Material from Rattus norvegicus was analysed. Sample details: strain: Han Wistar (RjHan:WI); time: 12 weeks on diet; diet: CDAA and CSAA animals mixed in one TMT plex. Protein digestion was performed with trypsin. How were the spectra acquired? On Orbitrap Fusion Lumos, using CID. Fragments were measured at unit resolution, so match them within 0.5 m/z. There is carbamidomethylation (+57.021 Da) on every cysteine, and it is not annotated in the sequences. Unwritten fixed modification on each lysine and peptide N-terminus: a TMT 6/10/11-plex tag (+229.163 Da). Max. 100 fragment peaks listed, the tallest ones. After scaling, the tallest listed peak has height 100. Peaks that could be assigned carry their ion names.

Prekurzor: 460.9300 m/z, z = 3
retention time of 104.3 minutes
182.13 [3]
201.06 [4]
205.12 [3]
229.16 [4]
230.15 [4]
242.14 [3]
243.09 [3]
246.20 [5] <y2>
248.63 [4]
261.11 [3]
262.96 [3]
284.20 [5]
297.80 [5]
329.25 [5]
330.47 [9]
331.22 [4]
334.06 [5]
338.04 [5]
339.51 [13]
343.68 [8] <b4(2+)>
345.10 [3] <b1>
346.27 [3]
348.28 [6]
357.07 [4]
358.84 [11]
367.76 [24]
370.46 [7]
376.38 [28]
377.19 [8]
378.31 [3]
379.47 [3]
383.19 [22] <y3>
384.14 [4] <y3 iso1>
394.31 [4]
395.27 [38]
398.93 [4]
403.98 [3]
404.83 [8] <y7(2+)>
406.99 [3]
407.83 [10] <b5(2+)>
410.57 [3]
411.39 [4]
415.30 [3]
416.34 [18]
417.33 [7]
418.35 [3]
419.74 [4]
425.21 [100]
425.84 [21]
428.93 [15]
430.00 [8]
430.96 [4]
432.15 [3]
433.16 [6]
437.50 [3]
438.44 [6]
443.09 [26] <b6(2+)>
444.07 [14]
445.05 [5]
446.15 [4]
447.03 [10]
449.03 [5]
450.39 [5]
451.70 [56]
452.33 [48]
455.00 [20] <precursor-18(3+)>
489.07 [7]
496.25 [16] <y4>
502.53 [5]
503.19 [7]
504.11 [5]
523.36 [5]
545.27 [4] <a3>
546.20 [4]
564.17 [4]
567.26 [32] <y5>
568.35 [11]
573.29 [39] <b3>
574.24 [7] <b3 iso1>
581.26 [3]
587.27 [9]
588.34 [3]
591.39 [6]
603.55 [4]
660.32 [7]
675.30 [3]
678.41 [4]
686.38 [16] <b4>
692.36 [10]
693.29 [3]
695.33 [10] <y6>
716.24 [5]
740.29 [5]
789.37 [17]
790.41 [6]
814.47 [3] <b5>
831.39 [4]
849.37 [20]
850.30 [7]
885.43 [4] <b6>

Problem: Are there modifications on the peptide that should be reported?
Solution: No, none.

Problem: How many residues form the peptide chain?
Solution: The peptide has 10 residues.

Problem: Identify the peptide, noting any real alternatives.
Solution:
1. DVEIQALHAR 99%

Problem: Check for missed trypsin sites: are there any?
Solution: None.

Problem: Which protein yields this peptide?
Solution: Thyroid hormone receptor interactor 11 (Trip11, A0A8I5ZKA2), residues 1025 to 1034; number of other genes with the same peptide: 1.